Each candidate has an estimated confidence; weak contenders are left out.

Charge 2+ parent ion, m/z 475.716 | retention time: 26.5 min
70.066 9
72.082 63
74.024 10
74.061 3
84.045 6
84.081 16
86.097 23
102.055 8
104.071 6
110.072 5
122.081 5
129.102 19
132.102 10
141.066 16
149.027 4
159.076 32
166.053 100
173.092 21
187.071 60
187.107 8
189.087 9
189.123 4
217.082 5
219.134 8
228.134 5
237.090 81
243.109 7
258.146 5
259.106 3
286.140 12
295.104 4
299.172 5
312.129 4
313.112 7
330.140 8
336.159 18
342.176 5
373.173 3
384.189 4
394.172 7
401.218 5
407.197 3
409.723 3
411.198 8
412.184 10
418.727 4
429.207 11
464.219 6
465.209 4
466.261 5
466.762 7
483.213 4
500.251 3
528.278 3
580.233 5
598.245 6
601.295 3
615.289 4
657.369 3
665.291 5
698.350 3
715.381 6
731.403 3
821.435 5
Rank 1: GEVSNGAVAM[Oxidation] - 99%
Formula: C37H63N11O16S
Monoisotopic mass: 949.4175 Da
Explained intensity: 64%
Protein's organism: Homo sapiens
Measured neutral mass: 949.417 Da
Matched peaks: 72.082 -> imm(V), 84.045 -> imm(E-H2O), 102.055 -> imm(E), 159.076 -> a2, 166.053 -> y1, 173.092 -> y2-CH4SO, 187.071 -> b2, 187.107 -> int(VS), 228.134 -> int(GAV), 237.090 -> y2, 243.109 -> int(NGA), 258.146 -> a3, 259.106 -> int(SNG), 286.140 -> b3, 299.172 -> int(GAVA), 330.140 -> int(SNGA), 336.159 -> y3, 342.176 -> int(NGAV), 373.173 -> b4, 407.197 -> y4, 464.219 -> y5, 598.245 -> b7-NH3, 601.295 -> y7-CH4SO, 665.291 -> y7

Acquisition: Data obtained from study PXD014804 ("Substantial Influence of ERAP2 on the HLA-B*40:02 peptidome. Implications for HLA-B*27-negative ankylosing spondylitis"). In terms of species, the sample is from Homo sapiens. Sample conditions: strain: HMy2.C1R transfected with HLA-B*40:02; material: B lymphoblastoid cells; extract: HLA class I-bound peptides (W6/32 immunoaffinity, acid elution). Take into account that no protease digestion was applied to these peptides. Peptides were fragmented with HCD and the spectra were recorded on Q Exactive.